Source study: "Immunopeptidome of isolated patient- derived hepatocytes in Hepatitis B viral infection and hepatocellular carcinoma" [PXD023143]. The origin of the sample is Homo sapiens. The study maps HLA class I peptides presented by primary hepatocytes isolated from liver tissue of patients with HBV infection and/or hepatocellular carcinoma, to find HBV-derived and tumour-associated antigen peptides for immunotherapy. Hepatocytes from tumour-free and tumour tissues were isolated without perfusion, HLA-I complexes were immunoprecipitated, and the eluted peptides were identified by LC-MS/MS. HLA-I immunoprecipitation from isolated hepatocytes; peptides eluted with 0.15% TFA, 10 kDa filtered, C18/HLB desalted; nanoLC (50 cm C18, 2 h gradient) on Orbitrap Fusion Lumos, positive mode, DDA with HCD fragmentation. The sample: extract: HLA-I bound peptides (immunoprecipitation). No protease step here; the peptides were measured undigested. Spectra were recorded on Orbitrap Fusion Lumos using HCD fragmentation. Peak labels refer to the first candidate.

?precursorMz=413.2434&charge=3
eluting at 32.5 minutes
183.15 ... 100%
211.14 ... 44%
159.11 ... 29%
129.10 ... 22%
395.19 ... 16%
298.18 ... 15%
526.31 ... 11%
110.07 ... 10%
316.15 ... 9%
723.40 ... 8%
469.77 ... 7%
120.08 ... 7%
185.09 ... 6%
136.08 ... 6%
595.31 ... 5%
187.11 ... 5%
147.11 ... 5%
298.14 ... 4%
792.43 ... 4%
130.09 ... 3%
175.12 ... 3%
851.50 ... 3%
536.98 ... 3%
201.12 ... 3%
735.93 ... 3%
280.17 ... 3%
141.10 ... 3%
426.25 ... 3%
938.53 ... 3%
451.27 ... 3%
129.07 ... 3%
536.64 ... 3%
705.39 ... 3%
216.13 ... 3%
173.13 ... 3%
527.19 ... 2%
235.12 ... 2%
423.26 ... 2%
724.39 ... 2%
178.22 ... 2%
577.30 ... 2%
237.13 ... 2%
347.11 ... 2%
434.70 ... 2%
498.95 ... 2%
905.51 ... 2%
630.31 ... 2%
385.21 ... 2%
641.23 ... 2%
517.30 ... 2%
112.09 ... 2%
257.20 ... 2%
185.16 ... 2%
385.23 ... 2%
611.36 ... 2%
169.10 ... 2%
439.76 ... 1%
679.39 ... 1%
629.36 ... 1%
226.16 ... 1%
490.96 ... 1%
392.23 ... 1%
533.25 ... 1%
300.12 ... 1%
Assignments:
mz,ion
129.10,y1-H2O
130.09,y1-NH3
136.08,Imm-Y
147.11,y1
159.11,a2
169.10,b2-H2O
187.11,b2
423.26,y3
426.25,y7^2
469.77,y8^2
517.30,y9-H2O^2
526.31,y9^2
577.30,y5-H2O
595.31,y5
705.39,y6-H2O
723.40,y6
851.50,y7
938.53,y8
ID: SVLSKKGDYLK (confidence 99%)
Mods: none | Elemental formula: C56H96N14O17 | Calculated mass: 1236.7078 Da | Precursor mass error: +0.5 ppm | Bond coverage: 7 of 10 | Protein: Peptidyl-prolyl cis-trans isomerase FKBP9 (FKBP9, O95302) | Residues: 383-393